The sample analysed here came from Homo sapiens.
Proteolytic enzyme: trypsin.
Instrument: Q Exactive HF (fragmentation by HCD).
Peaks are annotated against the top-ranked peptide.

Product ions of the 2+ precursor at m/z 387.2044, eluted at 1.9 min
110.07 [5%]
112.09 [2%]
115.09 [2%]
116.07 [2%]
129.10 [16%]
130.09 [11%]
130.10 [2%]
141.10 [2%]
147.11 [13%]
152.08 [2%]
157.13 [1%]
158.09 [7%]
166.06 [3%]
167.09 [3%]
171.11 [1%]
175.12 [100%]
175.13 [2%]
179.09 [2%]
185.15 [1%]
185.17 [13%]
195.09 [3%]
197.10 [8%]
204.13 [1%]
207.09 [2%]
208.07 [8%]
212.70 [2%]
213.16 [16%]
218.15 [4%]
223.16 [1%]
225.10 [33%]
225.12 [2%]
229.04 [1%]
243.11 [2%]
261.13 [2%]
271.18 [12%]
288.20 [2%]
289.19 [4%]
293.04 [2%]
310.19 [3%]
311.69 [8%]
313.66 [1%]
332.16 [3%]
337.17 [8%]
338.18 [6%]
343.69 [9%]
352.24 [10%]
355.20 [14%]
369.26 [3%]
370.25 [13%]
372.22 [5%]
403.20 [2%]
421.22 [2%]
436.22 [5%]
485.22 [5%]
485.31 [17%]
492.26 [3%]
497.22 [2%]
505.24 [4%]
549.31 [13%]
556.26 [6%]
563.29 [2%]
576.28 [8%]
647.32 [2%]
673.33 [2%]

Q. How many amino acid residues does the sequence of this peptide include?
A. Its length is 7 residues.

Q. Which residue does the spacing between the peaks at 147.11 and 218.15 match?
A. The distance between the peaks is 71.04, which fits the residue mass of alanine (A), 71.04.

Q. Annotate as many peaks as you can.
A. 147.11 y1 | 218.15 y2 | 289.19 y3 | 436.22 y4 | 549.31 y5 | 343.69 y6++ | 225.10 b2 | 338.18 b3 | 485.22 b4 | 243.11 b4++ | 556.26 b5 | 129.10 y1-H2O | 130.09 y1-NH3 | 271.18 y3-H2O | 372.22 y4-CH4SO | 485.31 y5-CH4SO | 311.69 y6-CH4SO++ | 207.09 b2-H2O | 421.22 b4-CH4SO | 492.26 b5-CH4SO | 563.29 b6-CH4SO | 197.10 a2 | 310.19 a3 | 355.20 parent-CH4SO++ | 332.16 int. IM[Oxidation]A | 403.20 int. IM[Oxidation]AA | 110.07 immonium H

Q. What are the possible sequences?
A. SHIM[Oxidation]AAK (almost certain, 99%)